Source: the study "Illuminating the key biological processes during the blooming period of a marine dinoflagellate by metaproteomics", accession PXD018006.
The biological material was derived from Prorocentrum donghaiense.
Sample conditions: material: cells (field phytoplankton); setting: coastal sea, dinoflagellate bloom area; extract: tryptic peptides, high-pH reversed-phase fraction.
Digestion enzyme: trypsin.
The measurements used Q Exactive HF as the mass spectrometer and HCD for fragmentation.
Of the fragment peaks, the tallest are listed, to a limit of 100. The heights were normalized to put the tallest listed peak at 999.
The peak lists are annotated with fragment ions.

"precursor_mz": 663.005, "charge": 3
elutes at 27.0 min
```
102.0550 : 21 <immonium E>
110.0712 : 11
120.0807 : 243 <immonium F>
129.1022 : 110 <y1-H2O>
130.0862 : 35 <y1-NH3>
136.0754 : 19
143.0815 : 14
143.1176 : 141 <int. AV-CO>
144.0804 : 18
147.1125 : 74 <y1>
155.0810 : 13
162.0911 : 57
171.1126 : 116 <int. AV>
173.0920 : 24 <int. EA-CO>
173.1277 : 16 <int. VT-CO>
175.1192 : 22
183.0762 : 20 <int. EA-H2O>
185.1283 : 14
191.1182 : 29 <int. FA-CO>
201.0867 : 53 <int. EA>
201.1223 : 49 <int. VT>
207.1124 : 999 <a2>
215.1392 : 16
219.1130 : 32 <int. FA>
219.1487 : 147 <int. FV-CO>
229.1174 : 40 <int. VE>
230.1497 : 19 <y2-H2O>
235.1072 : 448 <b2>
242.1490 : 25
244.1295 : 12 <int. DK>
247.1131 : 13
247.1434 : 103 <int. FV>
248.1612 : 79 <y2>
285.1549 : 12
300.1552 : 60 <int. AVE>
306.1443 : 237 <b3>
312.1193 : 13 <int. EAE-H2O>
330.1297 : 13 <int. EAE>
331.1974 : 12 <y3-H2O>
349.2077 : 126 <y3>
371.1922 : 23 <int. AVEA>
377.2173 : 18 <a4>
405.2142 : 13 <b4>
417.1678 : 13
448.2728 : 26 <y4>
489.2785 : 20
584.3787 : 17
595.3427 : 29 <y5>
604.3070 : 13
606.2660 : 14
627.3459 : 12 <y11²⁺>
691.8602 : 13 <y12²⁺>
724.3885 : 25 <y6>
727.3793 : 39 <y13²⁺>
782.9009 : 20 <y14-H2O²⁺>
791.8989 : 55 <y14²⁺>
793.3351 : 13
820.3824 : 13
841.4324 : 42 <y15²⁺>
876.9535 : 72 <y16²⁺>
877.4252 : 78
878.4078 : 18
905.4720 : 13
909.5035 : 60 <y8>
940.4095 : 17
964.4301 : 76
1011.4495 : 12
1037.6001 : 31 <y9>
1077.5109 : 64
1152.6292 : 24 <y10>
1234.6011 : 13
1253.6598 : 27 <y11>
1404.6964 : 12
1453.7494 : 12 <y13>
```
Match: SFAVEAETDKGKEFVTTK (99%)
Mods: none
Formula: C88H139N21O31
Theoretical neutral mass: 1985.9946 Da
Matched intensity: 86%
Cleavages seen: 15 of 17
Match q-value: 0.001
Order taken from the database: S1-F2, G11-K12